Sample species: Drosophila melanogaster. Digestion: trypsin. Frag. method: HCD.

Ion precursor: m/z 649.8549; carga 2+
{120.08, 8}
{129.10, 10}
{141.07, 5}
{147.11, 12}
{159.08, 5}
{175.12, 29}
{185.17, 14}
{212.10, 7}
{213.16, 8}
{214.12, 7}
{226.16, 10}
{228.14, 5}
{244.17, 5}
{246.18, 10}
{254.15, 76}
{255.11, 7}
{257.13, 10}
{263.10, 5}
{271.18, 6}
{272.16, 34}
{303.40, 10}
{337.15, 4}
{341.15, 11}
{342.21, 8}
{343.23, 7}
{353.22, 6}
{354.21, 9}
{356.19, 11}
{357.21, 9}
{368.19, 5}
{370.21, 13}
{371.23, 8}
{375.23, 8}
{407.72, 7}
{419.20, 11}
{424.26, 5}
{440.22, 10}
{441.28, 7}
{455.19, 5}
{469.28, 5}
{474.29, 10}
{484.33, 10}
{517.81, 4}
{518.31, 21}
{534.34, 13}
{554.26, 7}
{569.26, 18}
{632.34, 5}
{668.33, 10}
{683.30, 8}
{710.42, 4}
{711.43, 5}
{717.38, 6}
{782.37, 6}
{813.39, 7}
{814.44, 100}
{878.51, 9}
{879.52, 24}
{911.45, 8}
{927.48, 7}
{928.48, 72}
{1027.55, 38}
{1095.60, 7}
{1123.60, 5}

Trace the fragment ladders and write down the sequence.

Precursor m/z 649.8549 at 2+ works out to 1297.695 Da neutral mass.

The y ions, taken from the C-terminus, build up from water plus a proton (19.018):
y1 147.11: +128.09 = K
y2 246.18: +99.07 = V
y3 375.23: +129.05 = E
y4 474.29: +99.06 = V
y6 717.38: +243.09 = possibly D + Q, or E + N, or G + W (order not shown)
y7 814.44: +97.06 = P
y8 928.48: +114.04 = N
y9 1027.55: +99.07 = V
Mass difference, last y ion to MH+: 271.15 = residues not identified by this step

b series from the N-terminal end, starting value H+ (1.007):
b2 159.08: +158.07 = possibly A + S, or G + T (order not shown)
b3 272.16: +113.08 = L/I
b4 371.23: +99.07 = V

Sequence with mass gaps: {158.07}LVNP{243.09}VEVK. L stands for leucine or isoleucine, which have the same mass.

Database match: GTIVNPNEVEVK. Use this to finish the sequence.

The gap of 158.07 is GT, calculated 158.069.
The gap of 243.09 is NE, calculated 243.086.
The whole peptide comes to 1297.688 Da, against 1297.695 measured.

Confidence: very high, 99%
Assignments: 129.10 is y1-H2O | 141.07 is b2-H2O | 147.11 is y1 | 159.08 is b2 | 185.17 is internal IV-CO | 212.10 is internal NP | 213.16 is internal IV | 214.12 is internal VN | 244.17 is a3 | 246.18 is y2 | 254.15 is b3-H2O | 272.16 is b3 | 341.15 is internal PNE | 343.23 is a4 | 353.22 is b4-H2O | 357.21 is y3-H2O | 371.23 is b4 | 375.23 is y3 | 407.72 is y7^2 | 424.26 is internal IVNP | 440.22 is internal PNEV | 455.19 is internal NPNE | 474.29 is y4 | 569.26 is internal PNEVE | 668.33 is internal PNEVEV | 717.38 is y6 | 814.44 is y7 | 911.45 is y8-NH3 | 928.48 is y8 | 1027.55 is y9 | 1123.60 is y10-NH3